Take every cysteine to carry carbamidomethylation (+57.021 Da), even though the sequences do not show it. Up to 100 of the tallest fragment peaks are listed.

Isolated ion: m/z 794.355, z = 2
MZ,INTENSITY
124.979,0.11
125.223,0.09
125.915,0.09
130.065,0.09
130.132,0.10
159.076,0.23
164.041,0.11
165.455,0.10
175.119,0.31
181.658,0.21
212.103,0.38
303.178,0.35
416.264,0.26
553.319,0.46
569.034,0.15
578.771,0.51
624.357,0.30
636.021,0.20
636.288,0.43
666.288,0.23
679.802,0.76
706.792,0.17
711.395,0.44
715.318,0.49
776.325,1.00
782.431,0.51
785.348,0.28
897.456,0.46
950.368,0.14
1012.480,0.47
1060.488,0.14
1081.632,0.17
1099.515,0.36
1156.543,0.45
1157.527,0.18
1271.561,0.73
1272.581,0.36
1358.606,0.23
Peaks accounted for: 175.119: y(1), 303.178: y(2), 416.264: y(3), 553.319: y(4), 624.357: y(5), 711.395: y(6), 782.431: y(7), 897.456: y(8), 1012.480: y(9), 1099.515: y(10), 1156.543: y(11), 578.771: y(11)++, 1271.561: y(12), 636.288: y(12)++, 1358.606: y(13), 679.802: y(13)++, 715.318: y(14)++, 159.076: b(2), 212.103: b(3)-H2O, 785.348: p-H2O++
Top hit: ASASN[Deamidated]GSDDASAHIQR [99%]
Modifications: deamidation on N5
Share of listed intensity explained: 70%
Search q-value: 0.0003
Protein: Carboxylesterase Culp1 (cut7, P9WP43)

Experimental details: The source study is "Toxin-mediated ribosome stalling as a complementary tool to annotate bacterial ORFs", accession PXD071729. The sample derives from Mycobacterium tuberculosis H37Rv. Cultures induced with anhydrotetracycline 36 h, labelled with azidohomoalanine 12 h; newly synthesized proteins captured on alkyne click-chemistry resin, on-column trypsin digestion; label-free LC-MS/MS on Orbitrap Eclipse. Enzymatic digestion was performed using trypsin. The instrument used was Orbitrap Eclipse.